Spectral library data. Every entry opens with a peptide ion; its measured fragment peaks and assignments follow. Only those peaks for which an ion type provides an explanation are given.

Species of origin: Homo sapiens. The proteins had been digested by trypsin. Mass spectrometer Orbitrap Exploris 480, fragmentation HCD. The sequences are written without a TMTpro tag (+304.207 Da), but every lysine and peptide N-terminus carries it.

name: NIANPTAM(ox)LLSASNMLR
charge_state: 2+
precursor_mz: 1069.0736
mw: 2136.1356
moz: [158.09, 175.12, 305.21, 391.26, 419.26, 504.35, 532.34, 603.38, 689.43, 717.42, 778.39, 874.45, 986.56, 1004.56, 1037.08, 1087.59, 1158.63, 1356.73, 1470.77, 1541.81, 1654.90]
y: [13, 77, 55, 9, 100, 36, 39, 42, 12, 57, 15, 9, 13, 12, 24, 14, 12, 68, 23, 33, 20]
label: ["y(1)-17", "y(1)", "cleaved tag", "a(1)", "b(1)", "a(2)", "b(2)", "b(3)", "a(4)", "b(4)", "y(7)", "y(8)-17", "b(7)", "y(9)", "precursor-64(2+)", "y(10)-64", "y(11)-64", "y(13)-64", "y(14)-64", "y(15)-64", "y(16)-64"]
Probability correct: 99%

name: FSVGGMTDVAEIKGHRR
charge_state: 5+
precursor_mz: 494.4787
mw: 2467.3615
moz: [110.07, 112.09, 120.08, 159.11, 161.07, 175.12, 187.11, 189.07, 217.08, 246.09, 305.21, 424.26, 424.29, 452.28, 457.28, 470.79, 508.27, 511.32, 521.30, 529.31, 535.85, 539.31, 572.99, 591.86, 591.99, 600.37, 610.39, 611.00, 627.37, 635.89, 638.38, 676.91, 685.42, 695.41, 713.39, 734.42, 742.93, 752.42, 784.95, 793.46]
y: [43, 9, 23, 9, 7, 44, 5, 4, 7, 4, 36, 5, 17, 57, 25, 4, 8, 15, 53, 24, 4, 100, 4, 4, 4, 4, 7, 20, 13, 7, 7, 5, 6, 4, 4, 7, 4, 7, 5, 7]
label: ["Imm-H", "Imm-R-17", "Imm-F", "SV-28 internal", "GM-28 internal", "y(1)", "SV internal", "GM internal", "TD internal", "GGM internal", "cleaved tag", "y(8)(3+)", "a(1)", "b(1)", "y(9)(3+)", "y(5)-17(2+)", "y(4)-17", "a(2)", "b(2)-18", "y(11)(3+)", "y(6)(2+)", "b(2)", "y(12)(3+)", "y(7)-17(2+)", "y(13)(3+)", "y(7)(2+)", "a(3)", "y(14)(3+)", "y(8)-17(2+)", "y(8)(2+)", "b(3)", "y(9)-17(2+)", "y(9)(2+)", "b(4)", "b(15)(3+)", "b(5)-18", "y(10)(2+)", "b(5)", "y(11)-17(2+)", "y(11)(2+)"]
Probability correct: 99%

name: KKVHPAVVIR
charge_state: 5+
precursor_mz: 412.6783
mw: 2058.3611
moz: [110.07, 141.10, 158.09, 169.10, 171.11, 171.15, 175.12, 185.17, 199.14, 213.16, 268.17, 270.18, 271.18, 288.20, 305.21, 327.72, 367.23, 369.26, 370.25, 387.27, 390.61, 423.63, 469.32, 486.34, 557.38, 654.43, 791.49]
y: [100, 36, 9, 36, 5, 4, 49, 7, 4, 5, 14, 6, 18, 13, 14, 17, 8, 6, 6, 30, 24, 30, 33, 64, 82, 48, 6]
label: ["Imm-H", "PA-28 internal", "y(1)-17", "PA internal", "AV internal", "VV-28 internal", "y(1)", "VI-28 internal", "VV internal", "VI internal", "PAV internal", "AVV internal", "y(2)-17", "y(2)", "cleaved tag", "y(6)(2+)", "PAVV internal", "b(1)(2+)", "y(3)-17", "y(3)", "b(2)(3+)", "b(3)(3+)", "b(4)(3+)", "y(4)", "y(5)", "y(6)", "y(7)"]
Probability correct: 99%

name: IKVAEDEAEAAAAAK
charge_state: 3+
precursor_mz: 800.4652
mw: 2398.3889
moz: [305.21, 418.30, 451.32, 522.36, 593.39, 632.89, 735.47, 797.45]
y: [82, 20, 100, 22, 12, 11, 9, 11]
label: ["cleaved tag", "b(1)", "y(1)", "y(2)", "y(3)", "b(6)(2+)", "y(5)", "b(9)(2+)"]
Probability correct: 99%

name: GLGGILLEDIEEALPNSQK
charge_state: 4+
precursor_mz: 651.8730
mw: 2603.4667
moz: [184.11, 212.10, 259.09, 299.14, 330.13, 358.16, 362.24, 451.32, 475.32, 487.20, 589.36, 666.41, 674.45, 702.45, 780.45, 815.53, 877.51, 1172.68]
y: [12, 20, 26, 15, 14, 23, 14, 52, 16, 12, 95, 22, 17, 100, 14, 47, 39, 14]
label: ["PN-28 internal", "PN internal", "EE internal", "PNS internal", "EEA internal", "LED internal", "b(1)", "y(1)", "b(2)", "EDIE internal", "b(4)", "y(3)", "a(5)", "b(5)", "y(4)", "b(6)", "y(5)", "b(9)"]
Probability correct: 99%